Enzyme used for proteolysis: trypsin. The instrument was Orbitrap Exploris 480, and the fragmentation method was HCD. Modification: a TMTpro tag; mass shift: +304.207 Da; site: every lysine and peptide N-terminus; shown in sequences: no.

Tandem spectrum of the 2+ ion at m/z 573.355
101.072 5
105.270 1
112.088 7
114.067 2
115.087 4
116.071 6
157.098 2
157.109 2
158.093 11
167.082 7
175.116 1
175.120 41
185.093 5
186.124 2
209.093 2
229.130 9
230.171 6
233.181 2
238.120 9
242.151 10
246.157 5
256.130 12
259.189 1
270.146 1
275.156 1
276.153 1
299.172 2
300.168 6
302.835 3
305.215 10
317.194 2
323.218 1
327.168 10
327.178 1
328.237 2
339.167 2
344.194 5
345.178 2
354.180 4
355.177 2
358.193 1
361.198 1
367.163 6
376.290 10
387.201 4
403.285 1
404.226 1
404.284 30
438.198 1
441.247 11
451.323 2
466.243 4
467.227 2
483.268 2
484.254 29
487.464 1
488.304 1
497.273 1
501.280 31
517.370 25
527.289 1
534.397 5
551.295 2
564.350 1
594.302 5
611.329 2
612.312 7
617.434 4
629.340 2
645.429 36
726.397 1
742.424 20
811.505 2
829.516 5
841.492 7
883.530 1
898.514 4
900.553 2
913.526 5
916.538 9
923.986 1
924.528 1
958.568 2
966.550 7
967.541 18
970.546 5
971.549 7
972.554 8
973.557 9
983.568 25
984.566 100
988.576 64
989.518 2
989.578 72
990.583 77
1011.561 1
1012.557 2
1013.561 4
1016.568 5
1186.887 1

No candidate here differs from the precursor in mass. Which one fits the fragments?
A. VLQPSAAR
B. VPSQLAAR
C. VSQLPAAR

The answer is VLQPSAAR, option A. Totals of matched b and y ions: 12 for A, 7 for B and 7 for C.

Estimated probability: 0.99
Peak labels: 175.120 = y1; 246.157 = y2; 317.194 = y3; 404.226 = y4; 501.280 = y5; 629.340 = y6; 742.424 = y7; 404.284 = b1; 517.370 = b2; 645.429 = b3; 829.516 = b5; 900.553 = b6; 157.109 = y1-H2O; 158.093 = y1-NH3; 229.130 = y2-NH3; 300.168 = y3-NH3; 387.201 = y4-NH3; 483.268 = y5-H2O; 484.254 = y5-NH3; 611.329 = y6-H2O; 612.312 = y6-NH3; 811.505 = b5-H2O; 883.530 = b6-NH3; 376.290 = a1; 617.434 = a3; 564.350 = parent-H2O++; 238.120 = internal-PSA-H2O; 256.130 = internal-PSA; 327.168 = internal-PSAA; 101.072 = imm. Q; 112.088 = imm. R-NH3; 305.215 = intact tag